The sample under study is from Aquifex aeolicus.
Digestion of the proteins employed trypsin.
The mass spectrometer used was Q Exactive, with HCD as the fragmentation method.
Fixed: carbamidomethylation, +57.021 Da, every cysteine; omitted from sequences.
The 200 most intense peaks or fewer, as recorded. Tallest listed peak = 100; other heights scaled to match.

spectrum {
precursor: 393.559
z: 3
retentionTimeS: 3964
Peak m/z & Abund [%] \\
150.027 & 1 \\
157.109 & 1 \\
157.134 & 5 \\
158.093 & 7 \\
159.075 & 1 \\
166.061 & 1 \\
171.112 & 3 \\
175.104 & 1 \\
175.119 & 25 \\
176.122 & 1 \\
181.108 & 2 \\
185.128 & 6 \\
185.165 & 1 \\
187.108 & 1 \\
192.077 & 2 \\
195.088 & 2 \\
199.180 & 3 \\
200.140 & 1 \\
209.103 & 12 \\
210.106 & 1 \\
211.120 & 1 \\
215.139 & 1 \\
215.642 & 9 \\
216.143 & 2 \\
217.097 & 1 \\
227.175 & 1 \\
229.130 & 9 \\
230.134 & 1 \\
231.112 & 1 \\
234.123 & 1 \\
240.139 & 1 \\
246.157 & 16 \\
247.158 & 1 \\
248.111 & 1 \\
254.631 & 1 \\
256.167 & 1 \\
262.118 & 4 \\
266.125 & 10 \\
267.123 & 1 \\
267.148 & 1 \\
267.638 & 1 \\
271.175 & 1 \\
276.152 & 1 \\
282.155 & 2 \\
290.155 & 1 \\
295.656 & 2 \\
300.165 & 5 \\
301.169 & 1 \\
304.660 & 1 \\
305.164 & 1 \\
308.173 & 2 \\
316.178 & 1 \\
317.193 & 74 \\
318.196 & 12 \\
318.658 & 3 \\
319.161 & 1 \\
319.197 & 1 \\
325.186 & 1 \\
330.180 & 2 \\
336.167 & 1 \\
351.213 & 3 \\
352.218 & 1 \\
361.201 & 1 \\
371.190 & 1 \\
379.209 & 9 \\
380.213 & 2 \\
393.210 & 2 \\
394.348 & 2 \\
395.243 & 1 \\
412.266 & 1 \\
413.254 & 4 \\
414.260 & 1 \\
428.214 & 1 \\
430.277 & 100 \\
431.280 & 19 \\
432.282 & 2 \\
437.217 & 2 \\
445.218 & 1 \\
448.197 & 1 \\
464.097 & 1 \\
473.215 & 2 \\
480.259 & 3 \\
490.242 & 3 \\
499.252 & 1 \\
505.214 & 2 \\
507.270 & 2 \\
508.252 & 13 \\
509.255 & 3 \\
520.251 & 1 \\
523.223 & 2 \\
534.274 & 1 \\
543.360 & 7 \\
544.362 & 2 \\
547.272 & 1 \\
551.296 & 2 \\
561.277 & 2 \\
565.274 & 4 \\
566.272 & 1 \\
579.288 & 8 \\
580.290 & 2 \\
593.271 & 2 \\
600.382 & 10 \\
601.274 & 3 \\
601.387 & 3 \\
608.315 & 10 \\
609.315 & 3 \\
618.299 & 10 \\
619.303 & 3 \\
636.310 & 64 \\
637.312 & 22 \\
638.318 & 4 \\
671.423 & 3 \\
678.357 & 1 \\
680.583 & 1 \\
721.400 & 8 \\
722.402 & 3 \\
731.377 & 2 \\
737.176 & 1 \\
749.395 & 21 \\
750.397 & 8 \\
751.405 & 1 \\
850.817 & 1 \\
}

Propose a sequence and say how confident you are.
AHGLEAGILAAR (very high)

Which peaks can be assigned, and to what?
157.109 y1-H2O+
157.134 int LA-CO
158.093 y1-NH3+
171.112 int GL
175.119 y1+
176.122 y1+ iso1
181.108 a2+
185.128 int LA
195.088 int HG
199.180 int IL-CO
209.103 b2+
210.106 b2+ iso1
215.642 y4++
216.143 y4++ iso1
227.175 int IL
229.130 y2-NH3+
230.134 y2-NH3+ iso1
246.157 y2+
247.158 y2+ iso1
248.111 b3-H2O+
254.631 b5++
256.167 int LAA
266.125 b3+
300.165 y3-NH3+
301.169 y3-NH3+ iso1
308.173 int HGL
317.193 y3+
318.196 y3+ iso1
318.658 b7++
319.161 b7++ iso1
319.197 y3+ iso2
351.213 a4+
352.218 a4+ iso1
361.201 b4-H2O+
371.190 int GLEA
379.209 b4+
380.213 b4+ iso1
412.266 y4-H2O+
413.254 y4-NH3+
414.260 y4-NH3+ iso1
430.277 y4+
431.280 y4+ iso1
432.282 y4+ iso2
437.217 int HGLE
480.259 a5+
490.242 b5-H2O+
508.252 b5+
509.255 b5+ iso1
543.360 y5+
544.362 y5+ iso1
551.296 a6+
561.277 b6-H2O+
579.288 b6+
580.290 b6+ iso1
600.382 y6+
601.387 y6+ iso1
608.315 a7+
609.315 a7+ iso1
618.299 b7-H2O+
619.303 b7-H2O+ iso1
636.310 b7+
637.312 b7+ iso1
638.318 b7+ iso2
671.423 y7+
721.400 a8+
722.402 a8+ iso1
731.377 b8-H2O+
749.395 b8+
750.397 b8+ iso1
751.405 b8+ iso2

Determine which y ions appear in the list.
y1, y2, y3, y4, y5, y6 and y7.

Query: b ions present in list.
b2, b3, b4, b5, b6, b7 and b8.

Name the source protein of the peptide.
Nicotinate phosphoribosyltransferase (aq_1056, O67155), residues 158 to 169.